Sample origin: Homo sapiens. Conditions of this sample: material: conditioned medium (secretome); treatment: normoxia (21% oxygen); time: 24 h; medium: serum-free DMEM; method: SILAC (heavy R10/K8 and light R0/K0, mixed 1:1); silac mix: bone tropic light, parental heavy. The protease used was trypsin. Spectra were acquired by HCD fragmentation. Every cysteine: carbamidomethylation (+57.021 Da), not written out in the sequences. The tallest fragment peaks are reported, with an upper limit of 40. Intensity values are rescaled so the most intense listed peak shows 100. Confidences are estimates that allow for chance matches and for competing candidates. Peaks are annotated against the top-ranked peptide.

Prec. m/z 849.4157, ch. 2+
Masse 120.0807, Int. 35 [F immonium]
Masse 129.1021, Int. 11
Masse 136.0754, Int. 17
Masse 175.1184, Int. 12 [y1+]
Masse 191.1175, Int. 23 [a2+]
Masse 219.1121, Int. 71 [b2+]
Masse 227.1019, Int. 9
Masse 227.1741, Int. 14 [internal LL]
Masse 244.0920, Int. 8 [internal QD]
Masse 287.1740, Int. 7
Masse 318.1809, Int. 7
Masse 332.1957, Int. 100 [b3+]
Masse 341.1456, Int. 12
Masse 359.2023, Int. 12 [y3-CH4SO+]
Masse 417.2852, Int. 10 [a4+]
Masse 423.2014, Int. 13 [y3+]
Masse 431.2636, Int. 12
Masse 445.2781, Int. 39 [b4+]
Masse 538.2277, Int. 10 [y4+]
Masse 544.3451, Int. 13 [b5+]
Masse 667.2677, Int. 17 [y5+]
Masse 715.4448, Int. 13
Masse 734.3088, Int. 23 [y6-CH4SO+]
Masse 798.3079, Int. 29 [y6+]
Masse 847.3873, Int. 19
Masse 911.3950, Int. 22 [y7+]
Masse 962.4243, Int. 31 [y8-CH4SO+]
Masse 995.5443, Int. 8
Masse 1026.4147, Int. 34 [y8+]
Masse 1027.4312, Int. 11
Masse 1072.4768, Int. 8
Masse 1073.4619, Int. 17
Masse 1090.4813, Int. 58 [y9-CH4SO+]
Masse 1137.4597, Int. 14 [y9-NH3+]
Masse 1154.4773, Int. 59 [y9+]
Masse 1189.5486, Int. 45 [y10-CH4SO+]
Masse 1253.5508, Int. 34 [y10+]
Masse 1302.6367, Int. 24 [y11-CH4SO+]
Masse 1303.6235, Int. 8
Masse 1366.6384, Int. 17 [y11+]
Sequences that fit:
* AFLLVQDIMEDTM(ox)R 0.99
Modified residues: oxidation on M13
Formula: C73H120N18O24S2
Theoretical neutral mass: 1696.8164 Da
Mass error: +0.2 ppm
Species: Homo sapiens
Stretches of unproven order: A1-F2, T12-M13